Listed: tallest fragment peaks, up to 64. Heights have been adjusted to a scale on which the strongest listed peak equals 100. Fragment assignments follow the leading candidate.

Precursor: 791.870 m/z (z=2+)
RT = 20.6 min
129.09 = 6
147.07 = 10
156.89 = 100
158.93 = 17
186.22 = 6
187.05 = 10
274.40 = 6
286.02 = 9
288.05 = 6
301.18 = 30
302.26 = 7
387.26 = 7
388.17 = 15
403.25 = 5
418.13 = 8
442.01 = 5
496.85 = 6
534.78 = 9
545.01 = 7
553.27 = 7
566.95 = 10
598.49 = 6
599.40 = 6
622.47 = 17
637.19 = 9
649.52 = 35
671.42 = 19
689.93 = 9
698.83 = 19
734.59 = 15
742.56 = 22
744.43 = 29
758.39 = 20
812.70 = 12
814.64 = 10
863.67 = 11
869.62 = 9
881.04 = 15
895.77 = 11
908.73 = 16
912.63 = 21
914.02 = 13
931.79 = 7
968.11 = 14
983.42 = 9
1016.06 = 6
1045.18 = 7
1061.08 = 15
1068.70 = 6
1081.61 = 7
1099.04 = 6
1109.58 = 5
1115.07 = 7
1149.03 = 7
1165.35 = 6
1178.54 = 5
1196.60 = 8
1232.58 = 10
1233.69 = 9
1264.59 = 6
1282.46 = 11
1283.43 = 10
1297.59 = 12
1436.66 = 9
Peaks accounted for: 147.07 [y1], 301.18 [y3], 388.17 [y4], 671.42 [y7], 758.39 [y8], 1196.60 [y12], 1297.59 [y13], 649.52 [y13(2+)], 698.83 [y14(2+)], 734.59 [y15(2+)], 187.05 [b2], 286.02 [b3], 387.26 [b4], 1282.46 [b13], 1436.66 [b15], 129.09 [y1-H2O], 186.22 [y2-H2O], 689.93 [y14-H2O(2+)], 1264.59 [b13-H2O], 158.93 [a2], 1283.43 [b13 M+1]
Assignment: DAVTEGN[Deamidated]HSPVSSPGK - 0.95
Share of listed intensity explained: 35%; From protein: A-kinase anchor protein SPHKAP (Sphkap, Q6NSW3); Location: 1361-1376; Protein's organism: Mus musculus

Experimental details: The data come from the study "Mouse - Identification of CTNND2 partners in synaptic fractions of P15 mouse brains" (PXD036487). The sample was prepared from Mus musculus. Brain subcellular fractionation gave CHAPS-solubilised synaptic membranes; co-IP used anti-CTNND2 or IgG cross-linked to protein G magnetic beads; on-bead trypsin/LysC digestion; C18 StageTip desalting; LC-MS/MS on an Orbitrap Fusion. Sample conditions: strain: Swiss; material: brain synaptic membrane fraction; time: postnatal day 15. Digestion was done with trypsin. Setup: Orbitrap Fusion, HCD. Expect fragment mass errors of up to 0.5 m/z.